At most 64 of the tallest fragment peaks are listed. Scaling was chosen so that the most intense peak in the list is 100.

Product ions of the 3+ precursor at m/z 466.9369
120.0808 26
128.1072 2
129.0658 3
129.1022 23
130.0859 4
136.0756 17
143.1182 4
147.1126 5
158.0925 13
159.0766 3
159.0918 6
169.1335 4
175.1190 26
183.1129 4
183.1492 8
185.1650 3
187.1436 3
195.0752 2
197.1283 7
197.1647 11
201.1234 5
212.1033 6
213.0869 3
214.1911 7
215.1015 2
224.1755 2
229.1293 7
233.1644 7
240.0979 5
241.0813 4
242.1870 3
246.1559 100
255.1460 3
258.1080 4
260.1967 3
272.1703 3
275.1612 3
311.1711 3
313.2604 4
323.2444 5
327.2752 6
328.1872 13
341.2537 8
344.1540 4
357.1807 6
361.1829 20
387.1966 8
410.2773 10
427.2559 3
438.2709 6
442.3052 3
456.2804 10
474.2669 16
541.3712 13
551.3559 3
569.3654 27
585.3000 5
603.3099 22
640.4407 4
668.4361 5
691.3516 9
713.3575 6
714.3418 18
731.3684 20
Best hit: KIVDLVQELDAR (prob. 99%)
Monoisotopic mass: 1397.7878 Da
Mass error: +0.7 ppm
Explained intensity: 65%
Bonds covered: 10 of 11
Observed mass: 1397.789 Da
Ion assignments: 175.1190 (y1), 246.1559 (y2), 361.1829 (y3), 474.2669 (y4), 603.3099 (y5), 731.3684 (y6), 242.1870 (b2), 341.2537 (b3), 456.2804 (b4), 569.3654 (b5), 668.4361 (b6), 158.0925 (y1-NH3), 229.1293 (y2-NH3), 344.1540 (y3-NH3), 585.3000 (y5-H2O), 713.3575 (y6-H2O), 714.3418 (y6-NH3), 357.1807 (y6-H2O 2+), 224.1755 (b2-H2O), 323.2444 (b3-H2O), 438.2709 (b4-H2O), 551.3559 (b5-H2O), 214.1911 (a2), 313.2604 (a3), 541.3712 (a5), 640.4407 (a6), 215.1015 (VD internal), 240.0979 (QE-H2O internal), 258.1080 (QE internal), 328.1872 (IVD internal), 427.2559 (VDLV internal)

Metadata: Proteins were cut into peptides with trypsin. Measurements were performed with Q Exactive as the instrument.